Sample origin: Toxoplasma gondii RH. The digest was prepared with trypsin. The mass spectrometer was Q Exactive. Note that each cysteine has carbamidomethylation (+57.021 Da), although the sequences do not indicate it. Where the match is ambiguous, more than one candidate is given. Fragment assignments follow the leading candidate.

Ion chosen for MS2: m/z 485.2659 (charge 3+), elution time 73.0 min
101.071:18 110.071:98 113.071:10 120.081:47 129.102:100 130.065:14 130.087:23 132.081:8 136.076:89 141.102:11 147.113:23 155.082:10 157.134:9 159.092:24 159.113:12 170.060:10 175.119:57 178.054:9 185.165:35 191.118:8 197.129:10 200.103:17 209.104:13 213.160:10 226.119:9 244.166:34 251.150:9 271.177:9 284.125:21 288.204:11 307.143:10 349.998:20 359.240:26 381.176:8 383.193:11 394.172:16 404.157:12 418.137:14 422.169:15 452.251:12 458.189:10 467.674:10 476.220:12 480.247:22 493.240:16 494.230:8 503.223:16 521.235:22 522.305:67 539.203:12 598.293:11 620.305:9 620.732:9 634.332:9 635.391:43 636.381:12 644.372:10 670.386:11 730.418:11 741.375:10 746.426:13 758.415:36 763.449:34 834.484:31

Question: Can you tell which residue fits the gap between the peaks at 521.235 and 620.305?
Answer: Observed difference: 99.070. Matching residue: valine (V). Residue mass: 99.068.

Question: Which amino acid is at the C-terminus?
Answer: Arginine [R].

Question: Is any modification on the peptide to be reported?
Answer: No, there is none to report.

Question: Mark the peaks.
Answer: {"175.12": "y1 +R", "288.20": "y2 +I", "359.24": "y3 +A", "522.31": "y4 +Y", "635.39": "y5 +I", "763.45": "y6 +Q", "834.48": "y7 +A", "521.24": "b6", "620.31": "b7 +V", "271.18": "y2-NH3", "746.43": "y6-NH3", "226.12": "b3-H2O", "503.22": "b6-H2O", "159.11": "a2", "493.24": "a6", "101.07": "Q immonium", "136.08": "Y immonium"}

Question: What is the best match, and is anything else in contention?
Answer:
- VSGGGYVAQIYAIR: very strong

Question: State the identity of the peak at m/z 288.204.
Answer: Ion y2 is the peak at m/z 288.204: the last 2 residues (IR), charge 1+.

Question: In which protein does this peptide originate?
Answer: Ribosomal protein RPS16 (TGVEG_263040, B6KC70), residues 137 to 150; it is shared, with other genes numbering 1.